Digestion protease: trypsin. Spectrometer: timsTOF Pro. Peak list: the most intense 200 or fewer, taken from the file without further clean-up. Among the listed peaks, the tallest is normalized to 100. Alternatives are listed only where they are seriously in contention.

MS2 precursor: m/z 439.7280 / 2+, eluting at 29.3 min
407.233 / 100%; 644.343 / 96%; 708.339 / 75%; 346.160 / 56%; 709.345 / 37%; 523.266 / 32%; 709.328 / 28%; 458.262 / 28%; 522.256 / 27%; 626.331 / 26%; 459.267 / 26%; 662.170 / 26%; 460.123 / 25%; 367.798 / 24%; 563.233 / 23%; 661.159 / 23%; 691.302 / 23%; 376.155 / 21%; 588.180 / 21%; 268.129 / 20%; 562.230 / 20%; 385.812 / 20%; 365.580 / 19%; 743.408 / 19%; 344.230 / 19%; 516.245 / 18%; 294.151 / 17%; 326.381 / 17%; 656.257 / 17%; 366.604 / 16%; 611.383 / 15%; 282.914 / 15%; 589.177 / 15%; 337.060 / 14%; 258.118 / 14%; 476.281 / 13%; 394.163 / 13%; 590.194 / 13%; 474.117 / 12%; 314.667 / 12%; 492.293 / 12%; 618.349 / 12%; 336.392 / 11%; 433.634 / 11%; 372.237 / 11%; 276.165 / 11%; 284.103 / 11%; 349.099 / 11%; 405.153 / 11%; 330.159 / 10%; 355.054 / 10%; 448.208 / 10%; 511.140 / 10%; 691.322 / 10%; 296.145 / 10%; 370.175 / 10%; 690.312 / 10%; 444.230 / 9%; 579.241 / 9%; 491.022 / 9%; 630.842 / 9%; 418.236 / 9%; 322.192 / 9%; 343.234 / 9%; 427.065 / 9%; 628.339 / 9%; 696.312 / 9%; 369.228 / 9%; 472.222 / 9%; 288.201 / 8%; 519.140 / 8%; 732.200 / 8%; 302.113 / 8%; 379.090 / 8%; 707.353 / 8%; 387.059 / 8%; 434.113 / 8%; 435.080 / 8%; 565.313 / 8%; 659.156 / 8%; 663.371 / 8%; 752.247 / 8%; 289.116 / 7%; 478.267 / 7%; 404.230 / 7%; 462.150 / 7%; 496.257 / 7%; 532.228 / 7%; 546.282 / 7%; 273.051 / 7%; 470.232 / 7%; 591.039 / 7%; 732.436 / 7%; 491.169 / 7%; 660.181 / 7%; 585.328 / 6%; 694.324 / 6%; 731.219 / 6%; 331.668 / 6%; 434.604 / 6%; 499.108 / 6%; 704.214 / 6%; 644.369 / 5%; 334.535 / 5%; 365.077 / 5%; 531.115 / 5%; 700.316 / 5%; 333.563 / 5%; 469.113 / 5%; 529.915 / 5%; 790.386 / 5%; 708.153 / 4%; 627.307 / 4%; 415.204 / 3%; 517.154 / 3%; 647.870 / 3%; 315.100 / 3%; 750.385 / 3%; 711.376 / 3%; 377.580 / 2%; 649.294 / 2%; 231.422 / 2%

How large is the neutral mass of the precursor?
That works out to 877.441 Da: (m/z − 1.00728) × 2.

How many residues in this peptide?
Length: 7 residues.

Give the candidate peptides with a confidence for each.
AVWDIM(ox)K
Assignment confidence: strong, 90%

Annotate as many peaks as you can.
294.151 → y(2)
343.234 → y(3)-CH4SO
346.160 → y(5)-NH3++
407.233 → y(3)
458.262 → y(4)-CH4SO
472.222 → b(4)
522.256 → y(4)
644.343 → y(5)-CH4SO
691.322 → y(5)-NH3
708.339 → y(5)
709.345 → y(5) isotope
743.408 → y(6)-CH4SO
790.386 → y(6)-NH3

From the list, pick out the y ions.
y2, y3, y4 and y5.

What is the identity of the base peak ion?
Assignment for m/z 407.233: y(3), i.e. the last 3 residues (IMK), charge 1+.

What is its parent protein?
Short-chain alcohol dehydrogenase (CCNA_02178, A0A0H3C9R0), residues 135 to 141.

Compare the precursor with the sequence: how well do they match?
m/z calculated: 439.7257. Resulting error: +5.3 ppm.